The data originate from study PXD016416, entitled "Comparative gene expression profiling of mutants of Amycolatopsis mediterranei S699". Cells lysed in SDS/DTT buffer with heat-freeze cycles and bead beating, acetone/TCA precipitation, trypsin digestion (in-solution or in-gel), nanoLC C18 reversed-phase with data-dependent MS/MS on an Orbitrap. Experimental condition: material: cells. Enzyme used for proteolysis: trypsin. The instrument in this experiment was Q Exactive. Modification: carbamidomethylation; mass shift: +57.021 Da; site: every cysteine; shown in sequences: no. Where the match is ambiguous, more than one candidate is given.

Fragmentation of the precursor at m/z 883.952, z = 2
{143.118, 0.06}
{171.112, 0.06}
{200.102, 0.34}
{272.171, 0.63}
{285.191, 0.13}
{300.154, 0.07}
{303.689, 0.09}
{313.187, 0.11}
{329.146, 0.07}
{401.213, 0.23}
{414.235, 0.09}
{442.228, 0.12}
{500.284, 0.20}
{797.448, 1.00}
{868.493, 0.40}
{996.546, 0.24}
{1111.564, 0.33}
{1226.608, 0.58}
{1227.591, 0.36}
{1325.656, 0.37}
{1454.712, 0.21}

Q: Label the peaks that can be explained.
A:
m/z 272.171: y2 +PR
m/z 401.213: y3 +E
m/z 500.284: y4 +V
m/z 797.448: y7 +PTV
m/z 868.493: y8 +A
m/z 996.546: y9 +Q
m/z 1111.564: y10 +D
m/z 1226.608: y11 +D
m/z 1325.656: y12 +V
m/z 1454.712: y13 +E
m/z 200.102: b3 +AAG
m/z 313.187: b4 +L
m/z 442.228: b5 +E
m/z 285.191: a4
m/z 414.235: a5
m/z 143.118: GL-CO internal
m/z 171.112: GL internal
m/z 300.154: GLE internal

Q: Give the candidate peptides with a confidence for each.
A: AAGLEVDDQAPTVVEPR
Posterior probability: 99%